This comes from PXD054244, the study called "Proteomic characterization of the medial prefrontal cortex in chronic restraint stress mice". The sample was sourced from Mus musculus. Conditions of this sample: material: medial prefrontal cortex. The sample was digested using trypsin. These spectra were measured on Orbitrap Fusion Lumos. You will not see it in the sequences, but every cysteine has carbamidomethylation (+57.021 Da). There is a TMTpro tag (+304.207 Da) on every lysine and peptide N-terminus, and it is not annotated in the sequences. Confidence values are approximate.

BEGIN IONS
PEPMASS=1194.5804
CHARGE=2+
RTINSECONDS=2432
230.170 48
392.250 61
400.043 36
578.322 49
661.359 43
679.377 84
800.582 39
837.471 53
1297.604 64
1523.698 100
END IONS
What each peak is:
1297.604 y11
1523.698 y13 +PE
392.250 b1 +S
679.377 b3 +WT
Interpretation: SWTWPEGPEQTLHCEAR - fairly confident
Elemental formula: C99[13C]7H155N27[15N]2O32S
Backbone bonds with an ion: 4 of 16
Organism: Mus musculus
Observed mass: 2387.146 Da
Order not fixed by the main ion series: W2-T3, P5-E6, G7-R17